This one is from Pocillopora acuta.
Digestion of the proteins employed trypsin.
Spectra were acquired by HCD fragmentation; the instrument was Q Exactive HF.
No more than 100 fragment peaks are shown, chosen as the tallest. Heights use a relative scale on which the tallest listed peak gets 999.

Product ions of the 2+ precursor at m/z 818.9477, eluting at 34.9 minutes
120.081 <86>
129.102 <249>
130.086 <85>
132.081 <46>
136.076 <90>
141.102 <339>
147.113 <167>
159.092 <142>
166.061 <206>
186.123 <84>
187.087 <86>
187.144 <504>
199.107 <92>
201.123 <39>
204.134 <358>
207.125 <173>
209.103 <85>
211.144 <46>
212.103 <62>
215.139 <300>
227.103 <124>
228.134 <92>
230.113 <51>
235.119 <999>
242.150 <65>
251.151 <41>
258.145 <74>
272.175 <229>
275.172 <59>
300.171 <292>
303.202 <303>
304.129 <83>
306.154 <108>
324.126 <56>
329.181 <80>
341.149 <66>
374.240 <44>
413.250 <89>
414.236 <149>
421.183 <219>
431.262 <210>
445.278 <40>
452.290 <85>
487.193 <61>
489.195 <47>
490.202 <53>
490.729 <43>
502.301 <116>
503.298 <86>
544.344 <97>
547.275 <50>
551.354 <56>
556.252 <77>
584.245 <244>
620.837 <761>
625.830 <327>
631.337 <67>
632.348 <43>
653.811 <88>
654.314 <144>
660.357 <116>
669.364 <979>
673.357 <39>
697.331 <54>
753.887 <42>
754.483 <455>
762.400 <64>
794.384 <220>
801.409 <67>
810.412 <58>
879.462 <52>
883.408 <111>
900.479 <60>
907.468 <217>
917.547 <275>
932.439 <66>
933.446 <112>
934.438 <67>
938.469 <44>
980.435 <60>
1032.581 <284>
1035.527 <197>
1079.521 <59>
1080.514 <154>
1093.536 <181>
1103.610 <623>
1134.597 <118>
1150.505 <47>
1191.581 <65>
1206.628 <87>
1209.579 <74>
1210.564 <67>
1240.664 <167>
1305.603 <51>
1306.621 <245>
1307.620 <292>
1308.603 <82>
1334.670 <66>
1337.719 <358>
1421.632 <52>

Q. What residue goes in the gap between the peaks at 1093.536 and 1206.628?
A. Spacing 113.092 -> leucine or isoleucine (L/I), residue mass 113.084.

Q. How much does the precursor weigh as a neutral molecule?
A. Evaluating 2 × (m/z − 1.00728) gives 1635.881 Da.

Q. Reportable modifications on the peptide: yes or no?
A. No modification to report.

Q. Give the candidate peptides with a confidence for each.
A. IWPHADYPLIQVGK, confident

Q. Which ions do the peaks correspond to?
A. y1-H2O (129.102), y1-NH3 (130.086), imm(Y) (136.076), y1 (147.113), imm(W) (159.092), y2-H2O (186.123), y2 (204.134), int(PH-CO) (207.125), int(HA) (209.103), int(PL) (211.144), int(QV) (228.134), int(PH) (235.119), int(IQ) (242.150), a2 (272.175), b2 (300.171), y3 (303.202), int(PHA) (306.154), y4-H2O (413.250), y4-NH3 (414.236), int(PHAD) (421.183), y4 (431.262), int(HADY) (487.193), b8++ (490.729), y5 (544.344), b9++ (547.275), int(PLIQV) (551.354), int(PHADY) (584.245), y11++ (620.837), y12-H2O++ (660.357), y12++ (669.364), y13-NH3++ (753.887), y7 (754.483), y13++ (762.400), b7 (883.408), y8 (917.547), y9 (1032.581), b9 (1093.536), y10 (1103.610), b10 (1206.628), y11 (1240.664), b11 (1334.670), y12 (1337.719)
Probable second peptide in the scan: TLNPEFDWEGAVQK [z=2] - b2 (215.139), y2 (275.172), b3 (329.181), y3 (374.240), y4 (445.278), y5 (502.301), y6 (631.337), y8 (932.439), y9 (1079.521), y11 (1305.603)